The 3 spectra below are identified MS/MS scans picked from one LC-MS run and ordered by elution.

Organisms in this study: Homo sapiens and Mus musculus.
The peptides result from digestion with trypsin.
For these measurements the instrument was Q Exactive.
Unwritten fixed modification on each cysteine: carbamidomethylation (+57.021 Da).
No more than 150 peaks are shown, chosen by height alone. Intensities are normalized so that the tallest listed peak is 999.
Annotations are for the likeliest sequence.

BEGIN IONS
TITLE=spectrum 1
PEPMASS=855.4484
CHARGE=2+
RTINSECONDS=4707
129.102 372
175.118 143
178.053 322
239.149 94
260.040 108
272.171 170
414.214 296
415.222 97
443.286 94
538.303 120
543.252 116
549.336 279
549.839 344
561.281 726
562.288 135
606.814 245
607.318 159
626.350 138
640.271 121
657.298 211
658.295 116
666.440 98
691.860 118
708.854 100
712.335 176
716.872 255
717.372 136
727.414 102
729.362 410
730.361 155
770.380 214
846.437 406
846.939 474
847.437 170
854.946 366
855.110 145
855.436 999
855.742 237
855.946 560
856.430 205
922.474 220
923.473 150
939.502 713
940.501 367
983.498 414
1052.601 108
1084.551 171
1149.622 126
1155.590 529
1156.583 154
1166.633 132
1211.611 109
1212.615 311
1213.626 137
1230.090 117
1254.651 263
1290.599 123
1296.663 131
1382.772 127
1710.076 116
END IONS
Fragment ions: y1 = 175.118, y5 = 561.281, y9 = 983.498, y10 = 1084.551, y11 = 1155.590, y12 = 1254.651, y13 = 1382.772, b6 = 626.350, b7 = 727.414, b11 = 1149.622, b5-NH3 = 538.303, prec-H2O++ = 846.437, prec-NH3++ = 846.939, y5 13C = 562.288, prec-NH3++ 13C = 847.437
Top candidate: QAQKVATPLPDPMASR (0.90)
Species: Homo sapiens; Order not shown by the fragments: Q1-Q3, P8-D11, P12-S15
Probably co-isolated: YLHENLPIPQRNTN (2+, m/z 854.94): b3 = 414.214, b5 = 657.298, y6 = 729.362, b6 = 770.380, y8 = 939.502, y10 = 1166.633

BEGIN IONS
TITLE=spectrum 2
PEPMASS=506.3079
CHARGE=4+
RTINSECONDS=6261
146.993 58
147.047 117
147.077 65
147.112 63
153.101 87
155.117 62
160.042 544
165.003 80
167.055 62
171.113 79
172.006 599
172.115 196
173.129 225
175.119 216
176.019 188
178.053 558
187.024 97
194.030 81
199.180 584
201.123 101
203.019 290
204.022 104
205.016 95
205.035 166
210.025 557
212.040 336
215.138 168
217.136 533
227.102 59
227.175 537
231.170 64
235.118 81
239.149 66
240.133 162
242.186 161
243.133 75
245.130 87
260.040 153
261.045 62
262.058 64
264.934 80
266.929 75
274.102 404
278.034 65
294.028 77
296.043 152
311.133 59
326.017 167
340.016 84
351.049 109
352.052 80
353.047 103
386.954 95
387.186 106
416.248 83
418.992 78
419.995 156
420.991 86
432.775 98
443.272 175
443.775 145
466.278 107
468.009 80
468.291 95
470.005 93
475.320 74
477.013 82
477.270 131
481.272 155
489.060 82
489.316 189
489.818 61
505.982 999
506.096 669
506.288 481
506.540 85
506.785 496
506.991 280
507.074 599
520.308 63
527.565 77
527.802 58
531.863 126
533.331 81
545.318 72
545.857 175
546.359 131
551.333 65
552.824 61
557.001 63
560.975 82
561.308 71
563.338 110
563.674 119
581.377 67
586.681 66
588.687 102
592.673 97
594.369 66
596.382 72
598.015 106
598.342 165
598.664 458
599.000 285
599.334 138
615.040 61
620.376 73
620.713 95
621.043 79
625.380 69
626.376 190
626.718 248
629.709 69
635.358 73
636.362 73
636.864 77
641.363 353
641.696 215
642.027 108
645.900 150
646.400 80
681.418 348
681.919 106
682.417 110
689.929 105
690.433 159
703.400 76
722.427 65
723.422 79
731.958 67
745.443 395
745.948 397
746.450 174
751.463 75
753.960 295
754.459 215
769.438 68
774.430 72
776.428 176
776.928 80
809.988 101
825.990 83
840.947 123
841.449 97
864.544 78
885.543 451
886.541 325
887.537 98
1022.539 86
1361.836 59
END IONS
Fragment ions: y2 = 231.170, y5 = 533.331, b2 = 227.175, b8++ = 489.316, b9++ = 545.857, b10++ = 581.377, b11++ = 645.900, b12 = 1361.836, b12++ = 681.418, b13++ = 745.443, b16+++ = 598.015, a2 = 199.180, b8++ 13C = 489.818, b9++ 13C = 546.359, b11++ 13C = 646.400, b12++ 13C = 681.919, b12++ 13C2 = 682.417, b13++ 13C = 745.948, b13++ 13C2 = 746.450
Top candidate: ILLKKFPHLAEAQKSSLV (0.90)
Species: Homo sapiens; Order not shown by the fragments: L3-H8, K14-S16, L17-V18

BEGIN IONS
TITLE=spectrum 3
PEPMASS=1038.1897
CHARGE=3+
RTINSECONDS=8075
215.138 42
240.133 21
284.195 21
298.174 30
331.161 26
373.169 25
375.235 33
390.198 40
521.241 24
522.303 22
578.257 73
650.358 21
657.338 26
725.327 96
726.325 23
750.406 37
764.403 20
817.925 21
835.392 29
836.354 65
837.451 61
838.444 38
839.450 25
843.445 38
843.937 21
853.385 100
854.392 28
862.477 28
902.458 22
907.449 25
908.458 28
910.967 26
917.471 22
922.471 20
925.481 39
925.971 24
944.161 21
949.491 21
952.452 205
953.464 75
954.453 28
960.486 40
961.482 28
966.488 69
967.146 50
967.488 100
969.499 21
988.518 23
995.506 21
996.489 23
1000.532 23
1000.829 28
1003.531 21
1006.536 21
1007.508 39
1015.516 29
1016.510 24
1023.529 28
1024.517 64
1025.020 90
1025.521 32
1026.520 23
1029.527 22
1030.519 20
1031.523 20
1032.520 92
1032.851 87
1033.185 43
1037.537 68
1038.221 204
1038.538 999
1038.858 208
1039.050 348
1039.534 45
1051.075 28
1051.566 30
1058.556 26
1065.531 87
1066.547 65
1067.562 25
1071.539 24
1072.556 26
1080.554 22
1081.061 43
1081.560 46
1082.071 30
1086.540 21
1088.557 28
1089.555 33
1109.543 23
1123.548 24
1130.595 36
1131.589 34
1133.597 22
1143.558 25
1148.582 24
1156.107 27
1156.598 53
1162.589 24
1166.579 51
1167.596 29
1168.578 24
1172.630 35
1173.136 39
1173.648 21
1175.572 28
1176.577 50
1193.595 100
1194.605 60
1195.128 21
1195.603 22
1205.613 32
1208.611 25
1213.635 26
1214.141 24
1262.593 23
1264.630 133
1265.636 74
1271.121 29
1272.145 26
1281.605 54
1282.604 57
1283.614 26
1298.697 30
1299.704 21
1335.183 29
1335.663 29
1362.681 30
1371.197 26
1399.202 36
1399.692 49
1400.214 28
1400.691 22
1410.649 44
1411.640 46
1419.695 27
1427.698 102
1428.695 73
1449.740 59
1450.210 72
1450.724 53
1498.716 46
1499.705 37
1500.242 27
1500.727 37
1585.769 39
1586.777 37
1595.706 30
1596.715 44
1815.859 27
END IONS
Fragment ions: y3 = 390.198, y4 = 521.241, y5 = 578.257, y6 = 725.327, y7 = 853.385, y8 = 952.452, y9 = 1065.531, y10 = 1193.595, y11 = 1264.630, y12 = 1427.698, y13 = 1498.716, y14 = 1585.769, y20++ = 1156.107, y21++ = 1213.635, y22++ = 1271.121, y23++ = 1335.183, y25++ = 1399.202, y26++ = 1449.740, y27++ = 1500.242, b2 = 215.138, b10 = 1071.539, b12 = 1298.697, b14++ = 764.403, b16++ = 843.445, b18++ = 960.486, b19++ = 1024.517, b20++ = 1081.061, b21++ = 1130.595, y3-NH3 = 373.169, y7-NH3 = 836.354, y10-H2O = 1175.572, y10-NH3 = 1176.577, y12-NH3 = 1410.649, b3-H2O = 298.174, b19-H2O++ = 1015.516, b20-NH3++ = 1072.556, prec-NH3+++ = 1032.520, internal-TTGA = 331.161, y6 13C = 726.325, y7 13C = 854.392, y8 13C = 953.464, b19++ 13C = 1025.020, b19++ 13C2 = 1025.521, prec-NH3+++ 13C = 1032.851, prec-NH3+++ 13C2 = 1033.185, b20++ 13C = 1081.560, b20++ 13C2 = 1082.071, y10 13C = 1194.605, y10 13C2 = 1195.603, y21++ 13C = 1214.141, y11 13C = 1265.636, b12 13C = 1299.704, y25++ 13C = 1399.692, y12-NH3 13C = 1411.640, y12 13C = 1428.695, y14 13C = 1586.777
Top candidate: ITTGAQDDLRKVTQSAYAQIVQFGMNEK (0.90)
Order not shown by the fragments: G4-A5, L9-R10, K11-V12, T13-Q14, N26-K28